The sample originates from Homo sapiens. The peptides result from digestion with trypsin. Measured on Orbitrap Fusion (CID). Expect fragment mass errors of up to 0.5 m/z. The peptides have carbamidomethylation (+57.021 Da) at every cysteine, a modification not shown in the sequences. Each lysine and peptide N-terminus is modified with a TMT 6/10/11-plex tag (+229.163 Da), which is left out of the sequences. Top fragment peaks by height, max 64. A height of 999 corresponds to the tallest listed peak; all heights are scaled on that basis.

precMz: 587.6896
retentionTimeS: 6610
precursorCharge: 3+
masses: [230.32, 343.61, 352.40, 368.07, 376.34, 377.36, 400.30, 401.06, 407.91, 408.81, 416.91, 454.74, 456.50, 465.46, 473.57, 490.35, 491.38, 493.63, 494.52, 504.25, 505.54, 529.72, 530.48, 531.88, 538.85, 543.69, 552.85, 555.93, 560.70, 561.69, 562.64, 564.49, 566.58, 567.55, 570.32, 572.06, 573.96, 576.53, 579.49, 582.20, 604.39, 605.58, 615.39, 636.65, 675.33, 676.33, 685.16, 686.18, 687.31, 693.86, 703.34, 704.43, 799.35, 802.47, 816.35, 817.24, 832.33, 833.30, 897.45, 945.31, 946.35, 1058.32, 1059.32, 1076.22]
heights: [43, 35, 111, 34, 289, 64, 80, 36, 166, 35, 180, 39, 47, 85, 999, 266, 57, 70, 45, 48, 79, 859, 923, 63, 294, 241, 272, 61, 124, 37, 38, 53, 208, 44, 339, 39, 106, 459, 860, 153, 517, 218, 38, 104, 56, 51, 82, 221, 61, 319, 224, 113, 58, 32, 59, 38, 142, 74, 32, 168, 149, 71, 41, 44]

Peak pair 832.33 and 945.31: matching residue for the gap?
The step is 112.98; leucine or isoleucine (L/I) has residue mass 113.08 and matches it.

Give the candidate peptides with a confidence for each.
DVTTSVLIVNNK
Conf.: 99%

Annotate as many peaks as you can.
b7(2+) 473.57; b9(2+) 579.49; b8(2+) 529.72; y3 604.39; b9-H2O(2+) 570.32; b11(2+) 693.86; y1 376.34; y2 490.35; y4 703.34; y3+i 605.58; b6(2+) 416.91; b7 945.31; b6-H2O(2+) 407.91; b6 832.33; y4+i 704.43; y4(2+) 352.40; b10(2+) 636.65; y6(2+) 465.46; b6+i 833.30; y1+i 377.36; y5 816.35; y2+i 491.38; y5+i 817.24

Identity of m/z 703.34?
The peak at m/z 703.34 is y4: the last 4 residues (VNNK), charge 1+.